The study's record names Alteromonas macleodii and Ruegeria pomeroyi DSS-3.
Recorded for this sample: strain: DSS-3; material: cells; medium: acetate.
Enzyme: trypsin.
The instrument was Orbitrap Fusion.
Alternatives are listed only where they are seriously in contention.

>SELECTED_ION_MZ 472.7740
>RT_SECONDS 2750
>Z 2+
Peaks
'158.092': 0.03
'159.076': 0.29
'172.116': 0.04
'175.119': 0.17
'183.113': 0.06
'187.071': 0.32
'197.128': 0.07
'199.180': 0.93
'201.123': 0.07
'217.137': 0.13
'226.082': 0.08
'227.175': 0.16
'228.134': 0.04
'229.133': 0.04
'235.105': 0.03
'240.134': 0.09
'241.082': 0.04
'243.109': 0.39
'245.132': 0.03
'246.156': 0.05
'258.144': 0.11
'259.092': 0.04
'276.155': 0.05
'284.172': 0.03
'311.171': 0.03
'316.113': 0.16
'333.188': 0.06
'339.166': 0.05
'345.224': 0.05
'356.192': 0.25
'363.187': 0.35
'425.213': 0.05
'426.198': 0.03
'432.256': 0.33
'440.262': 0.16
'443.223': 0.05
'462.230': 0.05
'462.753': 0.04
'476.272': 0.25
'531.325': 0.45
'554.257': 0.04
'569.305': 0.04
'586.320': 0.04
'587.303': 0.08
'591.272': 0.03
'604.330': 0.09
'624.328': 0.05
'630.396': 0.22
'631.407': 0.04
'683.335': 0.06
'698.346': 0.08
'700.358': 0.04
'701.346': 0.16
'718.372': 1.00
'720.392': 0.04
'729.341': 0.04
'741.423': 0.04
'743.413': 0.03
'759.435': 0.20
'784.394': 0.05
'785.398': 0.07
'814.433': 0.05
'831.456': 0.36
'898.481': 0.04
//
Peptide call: IINQLSEK, high
Modified residues: none | Molecular formula: C41H73N11O14 | Monoisotopic mass: 943.5338 Da | Precursor mass error: -0.4 ppm | Explained intensity: 53% | Precursor neutral mass: 943.533 Da | Residues whose order the peaks leave open: E7-K8
Explained peaks:
276.16 → y2 +EK
363.19 → y3 +S
476.27 → y4 +L
604.33 → y5 +Q
718.37 → y6 +N
831.46 → y7 +I
227.18 → b2 +II
258.14 → y2-18
586.32 → y5-18
587.30 → y5-17
700.36 → y6-18
701.35 → y6-17
814.43 → y7-17
199.18 → a2
183.11 → int LS-18
201.12 → int LS
228.13 → int IN
243.11 → int NQ
356.19 → int INQ
443.22 → int NQLS